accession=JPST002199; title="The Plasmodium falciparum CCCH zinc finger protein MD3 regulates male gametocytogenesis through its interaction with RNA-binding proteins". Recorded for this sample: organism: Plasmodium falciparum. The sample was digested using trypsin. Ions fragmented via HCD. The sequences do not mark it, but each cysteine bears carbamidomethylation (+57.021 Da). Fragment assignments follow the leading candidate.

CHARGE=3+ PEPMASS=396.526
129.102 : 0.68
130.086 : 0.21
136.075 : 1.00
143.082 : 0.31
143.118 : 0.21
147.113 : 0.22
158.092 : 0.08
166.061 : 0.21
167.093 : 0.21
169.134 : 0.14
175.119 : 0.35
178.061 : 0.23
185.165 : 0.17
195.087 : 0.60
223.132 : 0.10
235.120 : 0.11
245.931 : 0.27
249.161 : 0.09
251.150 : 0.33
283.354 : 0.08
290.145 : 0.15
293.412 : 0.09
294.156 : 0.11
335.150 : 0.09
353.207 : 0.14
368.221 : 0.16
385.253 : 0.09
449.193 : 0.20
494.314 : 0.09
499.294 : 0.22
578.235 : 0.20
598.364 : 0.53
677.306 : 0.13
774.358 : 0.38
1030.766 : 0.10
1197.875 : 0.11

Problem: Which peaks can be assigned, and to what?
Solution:
175.119	y1+ +R
335.150	y2+ +C
449.193	y3+ +N
578.235	y4+ +E
677.306	y5+ +V
774.358	y6+ +P
158.092	y1-NH3+
249.161	a2+
136.075	imm. Y

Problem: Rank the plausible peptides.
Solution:
1. YIHPVENCR - firm

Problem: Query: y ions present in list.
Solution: y1, y2, y3, y4, y5 and y6.

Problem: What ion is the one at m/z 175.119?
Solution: m/z 175.119 is due to y1+, that is, the last residue (R), charge 1+.

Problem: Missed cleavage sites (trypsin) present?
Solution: No.

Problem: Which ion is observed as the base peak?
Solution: m/z 136.075 is labelled imm. Y, which refers to the immonium ion of tyrosine.